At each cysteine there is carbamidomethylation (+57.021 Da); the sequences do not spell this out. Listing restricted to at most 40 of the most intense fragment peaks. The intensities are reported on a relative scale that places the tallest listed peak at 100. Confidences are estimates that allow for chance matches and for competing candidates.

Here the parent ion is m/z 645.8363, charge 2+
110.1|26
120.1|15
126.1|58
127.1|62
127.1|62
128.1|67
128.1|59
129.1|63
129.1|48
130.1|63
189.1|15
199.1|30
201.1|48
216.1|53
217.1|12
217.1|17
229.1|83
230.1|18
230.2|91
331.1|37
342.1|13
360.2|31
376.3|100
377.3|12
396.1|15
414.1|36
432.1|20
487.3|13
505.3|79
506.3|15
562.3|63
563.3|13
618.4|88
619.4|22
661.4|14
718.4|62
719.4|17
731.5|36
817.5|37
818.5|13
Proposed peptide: KSDTQLGEQ(+0.98)RK (confident, 98%)
Molecular formula: C52H91N17O21 | Theoretical neutral mass: 1289.6575 Da | Explained intensity: 20% | Bonds covered: 4 of 10 | Measured neutral mass: 1289.658 Da | Residues the ladder does not order: K1-S2, T4-Q5, G7-K11
Fragment assignments:
110.1|26 (?)
120.1|15 (?)
126.1|58 (?)
127.1|62 (?)
127.1|62 (?)
128.1|67 (?)
128.1|59 (?)
129.1|63 (?)
129.1|48 (?)
130.1|63 (?)
189.1|15 (?)
199.1|30 (b2-NH3)
201.1|48 (?)
216.1|53 (b2)
217.1|12 (?)
217.1|17 (?)
229.1|83 (?)
230.1|18 (?)
230.2|91 (?)
331.1|37 (b3)
342.1|13 (?)
360.2|31 (?)
376.3|100 (?)
377.3|12 (?)
396.1|15 (?)
414.1|36 (b4-H2O or y3-H2O)
432.1|20 (b4 or y3)
487.3|13 (?)
505.3|79 (?)
506.3|15 (?)
562.3|63 (?)
563.3|13 (?)
618.4|88 (y5)
619.4|22 (y5 isotope)
661.4|14 (?)
718.4|62 (?)
719.4|17 (?)
731.5|36 (y6)
817.5|37 (?)
818.5|13 (?)

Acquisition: Sample organism: Mus musculus. The sample: strain: C57BL/6J; material: pancreatic islets. MS2 resolution: low (0.5 m/z tolerance).